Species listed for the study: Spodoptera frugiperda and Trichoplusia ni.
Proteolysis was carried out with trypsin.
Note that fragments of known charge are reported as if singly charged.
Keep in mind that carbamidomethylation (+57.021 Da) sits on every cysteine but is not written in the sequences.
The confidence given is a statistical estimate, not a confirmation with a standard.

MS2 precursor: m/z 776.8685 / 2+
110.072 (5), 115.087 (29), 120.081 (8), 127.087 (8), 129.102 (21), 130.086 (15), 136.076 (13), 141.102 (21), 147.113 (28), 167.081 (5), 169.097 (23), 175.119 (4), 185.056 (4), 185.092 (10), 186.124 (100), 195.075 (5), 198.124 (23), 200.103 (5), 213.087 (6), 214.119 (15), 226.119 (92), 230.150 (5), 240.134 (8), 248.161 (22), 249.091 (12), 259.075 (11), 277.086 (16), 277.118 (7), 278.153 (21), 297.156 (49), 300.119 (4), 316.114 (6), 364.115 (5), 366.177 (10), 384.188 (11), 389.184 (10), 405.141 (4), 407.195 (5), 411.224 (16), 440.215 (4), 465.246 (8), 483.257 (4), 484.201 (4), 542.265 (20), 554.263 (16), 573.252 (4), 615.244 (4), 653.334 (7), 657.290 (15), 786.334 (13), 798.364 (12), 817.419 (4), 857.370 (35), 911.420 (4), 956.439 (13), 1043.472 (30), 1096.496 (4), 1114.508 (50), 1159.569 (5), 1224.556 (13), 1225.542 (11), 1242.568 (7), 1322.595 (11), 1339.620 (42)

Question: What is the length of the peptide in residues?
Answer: The peptide has 14 residues.

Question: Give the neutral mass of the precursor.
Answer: 1551.722 Da. Working: subtract the proton mass 1.00728 from the m/z, then multiply by 2.

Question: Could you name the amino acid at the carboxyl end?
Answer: The residue is lysine (K).

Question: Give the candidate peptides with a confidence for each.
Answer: NVPQASVAEDMYTK
Posterior probability: 99%

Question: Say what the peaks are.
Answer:
y1 +K 147.113
y2 +T 248.161
y3 +Y 411.224
y4 +M 542.265
y5 +D 657.290
y6 +E 786.334
y7 +A 857.370
y8 +V 956.439
y9 +S 1043.472
y10 +A 1114.508
y11 +Q 1242.568
y12 +P 1339.620
b2 +NV 214.119
y1-H2O 129.102
y1-NH3 130.086
y2-H2O 230.150
y10-H2O 1096.496
y11-H2O 1224.556
y11-NH3 1225.542
y12-NH3 1322.595
a2 186.124
internal PQ-CO 198.124
internal QA 200.103
internal PQ 226.119
internal PQA 297.156
internal AED 316.114
internal PQAS 384.188
internal PQASV 483.257
immonium Y 136.076